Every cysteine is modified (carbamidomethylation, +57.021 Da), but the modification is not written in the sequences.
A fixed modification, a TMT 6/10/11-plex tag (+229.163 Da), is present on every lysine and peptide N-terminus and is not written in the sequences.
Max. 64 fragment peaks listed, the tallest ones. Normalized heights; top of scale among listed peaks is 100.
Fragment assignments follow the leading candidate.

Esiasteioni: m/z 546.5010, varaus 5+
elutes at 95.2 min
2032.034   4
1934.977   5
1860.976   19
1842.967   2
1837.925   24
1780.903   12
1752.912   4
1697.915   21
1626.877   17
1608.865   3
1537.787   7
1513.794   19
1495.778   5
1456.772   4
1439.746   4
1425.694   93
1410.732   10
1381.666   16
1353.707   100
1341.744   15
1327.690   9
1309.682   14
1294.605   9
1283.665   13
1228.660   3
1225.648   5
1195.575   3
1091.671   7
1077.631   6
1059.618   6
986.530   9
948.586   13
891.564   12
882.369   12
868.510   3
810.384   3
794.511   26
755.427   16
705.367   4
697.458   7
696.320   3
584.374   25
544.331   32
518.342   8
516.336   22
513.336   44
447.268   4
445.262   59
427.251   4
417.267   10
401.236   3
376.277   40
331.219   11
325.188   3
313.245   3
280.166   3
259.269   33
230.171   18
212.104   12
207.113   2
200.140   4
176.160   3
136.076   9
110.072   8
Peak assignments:
- y1, 376.277
- y2, 513.336
- y3, 584.374
- y4, 697.458
- y5, 794.511
- y6, 891.564
- y7, 948.586
- y9, 1228.660
- y10, 1341.744
- y11, 1456.772
- y12, 1513.794
- y13, 1626.877
- y14, 1697.915
- y15, 1860.976
- b1, 331.219
- b2, 445.262
- b3, 544.331
- b5, 755.427
- b6, 868.510
- b14, 1780.903
- b15, 1837.925
- b16, 1934.977
- b17, 2032.034
- y11-NH3, 1439.746
- y12-H2O, 1495.778
- y13-H2O, 1608.865
- y15-H2O, 1842.967
- b2-H2O, 427.251
- a2, 417.267
- a3, 516.336
- a14, 1752.912
- int. PN, 212.104
- int. PNI, 325.188
- imm. H, 110.072
- imm. Y, 136.076
- intact tag, 230.171
Call: TNVPNIYAIGDIIEGPPLAHK with a calcium ion in place of two protons (+37.947 Da); the site is not settled
Posterior probability: 90%
Taxon: Bacillus subtilis; Observed mass: 2727.469 Da

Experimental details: The sample was sourced from Bacillus subtilis PY79. Sample details: strain: PY79; material: mature spores; extract: high pH reversed-phase peptide fraction; fraction: 5. The peptides result from digestion with trypsin. Data acquired on Orbitrap Fusion.